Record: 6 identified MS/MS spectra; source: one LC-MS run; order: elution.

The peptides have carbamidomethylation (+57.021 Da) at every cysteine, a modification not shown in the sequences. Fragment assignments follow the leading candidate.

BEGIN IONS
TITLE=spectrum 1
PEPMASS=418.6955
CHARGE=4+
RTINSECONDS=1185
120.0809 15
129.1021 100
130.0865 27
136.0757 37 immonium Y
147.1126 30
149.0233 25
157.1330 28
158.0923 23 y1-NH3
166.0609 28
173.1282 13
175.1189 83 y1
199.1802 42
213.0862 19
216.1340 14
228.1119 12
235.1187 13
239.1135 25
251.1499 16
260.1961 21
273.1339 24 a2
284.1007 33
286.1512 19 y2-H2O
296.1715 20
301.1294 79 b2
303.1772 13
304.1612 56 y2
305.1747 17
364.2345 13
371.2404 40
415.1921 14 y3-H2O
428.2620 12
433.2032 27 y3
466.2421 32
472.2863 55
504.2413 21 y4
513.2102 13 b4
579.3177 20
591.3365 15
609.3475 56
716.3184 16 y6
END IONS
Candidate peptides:
1. YHPDVSKEPDAEER	secure, 99%
Precursor mass error: -0.4 ppm
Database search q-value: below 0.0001

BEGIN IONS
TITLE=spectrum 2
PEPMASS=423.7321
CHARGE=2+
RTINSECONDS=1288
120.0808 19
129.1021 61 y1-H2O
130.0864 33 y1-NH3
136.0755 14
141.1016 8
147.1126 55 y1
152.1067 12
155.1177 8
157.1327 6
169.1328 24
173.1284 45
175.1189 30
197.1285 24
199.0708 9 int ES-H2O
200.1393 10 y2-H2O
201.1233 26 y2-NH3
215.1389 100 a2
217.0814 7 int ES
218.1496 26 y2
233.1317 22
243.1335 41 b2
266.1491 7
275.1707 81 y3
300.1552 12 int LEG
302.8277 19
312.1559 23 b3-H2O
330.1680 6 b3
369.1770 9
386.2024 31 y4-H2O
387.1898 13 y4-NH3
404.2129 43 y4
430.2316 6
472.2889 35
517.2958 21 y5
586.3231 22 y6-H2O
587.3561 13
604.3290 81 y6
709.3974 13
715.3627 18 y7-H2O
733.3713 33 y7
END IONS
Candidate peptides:
1. LESLEGAK	secure, 99%
Precursor mass error: +0.2 ppm
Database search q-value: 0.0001

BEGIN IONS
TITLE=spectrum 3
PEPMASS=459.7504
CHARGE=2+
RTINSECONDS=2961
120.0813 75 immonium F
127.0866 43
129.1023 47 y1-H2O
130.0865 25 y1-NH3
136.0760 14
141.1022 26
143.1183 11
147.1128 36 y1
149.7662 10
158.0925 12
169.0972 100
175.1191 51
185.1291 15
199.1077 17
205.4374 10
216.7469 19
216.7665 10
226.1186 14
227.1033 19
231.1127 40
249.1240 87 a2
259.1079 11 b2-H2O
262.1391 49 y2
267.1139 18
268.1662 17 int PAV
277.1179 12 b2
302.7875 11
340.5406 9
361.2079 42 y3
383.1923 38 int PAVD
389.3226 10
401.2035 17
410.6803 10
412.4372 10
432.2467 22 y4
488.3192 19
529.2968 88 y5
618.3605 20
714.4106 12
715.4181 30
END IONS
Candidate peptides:
1. EFIPAVDK	secure, 99%
Precursor mass error: +0.5 ppm
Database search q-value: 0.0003

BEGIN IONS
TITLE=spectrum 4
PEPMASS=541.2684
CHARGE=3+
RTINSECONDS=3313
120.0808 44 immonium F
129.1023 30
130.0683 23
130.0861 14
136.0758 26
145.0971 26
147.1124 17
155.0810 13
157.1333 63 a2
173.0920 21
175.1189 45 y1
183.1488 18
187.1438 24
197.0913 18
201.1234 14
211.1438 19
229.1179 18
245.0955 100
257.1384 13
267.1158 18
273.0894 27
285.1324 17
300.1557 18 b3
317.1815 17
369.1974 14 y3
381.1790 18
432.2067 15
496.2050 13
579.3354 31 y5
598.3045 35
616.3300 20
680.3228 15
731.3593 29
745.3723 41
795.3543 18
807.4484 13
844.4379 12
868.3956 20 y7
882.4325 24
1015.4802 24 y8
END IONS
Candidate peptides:
1. AIDGIHFCEPIGHR	probable, 90%
Precursor mass error: +0.2 ppm
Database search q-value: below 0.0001

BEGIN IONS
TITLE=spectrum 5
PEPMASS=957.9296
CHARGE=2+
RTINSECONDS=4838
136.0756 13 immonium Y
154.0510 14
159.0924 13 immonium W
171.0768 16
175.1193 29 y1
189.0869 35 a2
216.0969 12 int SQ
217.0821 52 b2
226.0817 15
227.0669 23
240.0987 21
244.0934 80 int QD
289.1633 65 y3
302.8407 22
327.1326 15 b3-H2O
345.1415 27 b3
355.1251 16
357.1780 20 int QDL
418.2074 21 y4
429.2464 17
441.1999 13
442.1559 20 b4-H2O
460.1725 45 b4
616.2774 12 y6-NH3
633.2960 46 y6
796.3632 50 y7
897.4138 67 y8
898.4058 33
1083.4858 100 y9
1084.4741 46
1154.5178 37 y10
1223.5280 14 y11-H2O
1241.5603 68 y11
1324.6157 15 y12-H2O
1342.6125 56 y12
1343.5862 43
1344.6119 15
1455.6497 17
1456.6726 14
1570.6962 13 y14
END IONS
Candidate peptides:
1. SEQDLTSAWTYSQEGGR	secure, 99%
Precursor mass error: +2.9 ppm
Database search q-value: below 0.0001

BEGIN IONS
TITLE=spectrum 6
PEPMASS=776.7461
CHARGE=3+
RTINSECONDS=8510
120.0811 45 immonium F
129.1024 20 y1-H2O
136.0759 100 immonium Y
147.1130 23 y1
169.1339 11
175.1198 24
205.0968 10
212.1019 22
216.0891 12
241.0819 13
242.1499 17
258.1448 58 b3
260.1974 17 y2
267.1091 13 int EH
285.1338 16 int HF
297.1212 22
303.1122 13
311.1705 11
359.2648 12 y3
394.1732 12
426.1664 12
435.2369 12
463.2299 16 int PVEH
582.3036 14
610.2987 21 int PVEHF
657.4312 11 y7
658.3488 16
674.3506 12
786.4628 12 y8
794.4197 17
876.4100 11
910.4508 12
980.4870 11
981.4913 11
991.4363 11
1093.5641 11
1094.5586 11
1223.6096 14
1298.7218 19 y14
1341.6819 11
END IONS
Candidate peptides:
1. SGLYPVEHFPSGLGTEAAGVVIK	probable, 90%
Precursor mass error: +0.1 ppm
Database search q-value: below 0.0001

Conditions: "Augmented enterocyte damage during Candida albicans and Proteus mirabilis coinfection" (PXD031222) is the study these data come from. Organisms in this study: Candida albicans and Proteus mirabilis HI4320. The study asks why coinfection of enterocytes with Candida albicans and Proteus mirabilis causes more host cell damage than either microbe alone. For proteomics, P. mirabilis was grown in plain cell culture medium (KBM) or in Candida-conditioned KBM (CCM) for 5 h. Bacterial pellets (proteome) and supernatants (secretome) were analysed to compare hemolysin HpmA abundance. Sample details: strain: HI4320; medium: KBM cell culture medium; treatment: none (unconditioned medium); time: 5 h. enzyme=trypsin. Acquired on Q Exactive HF.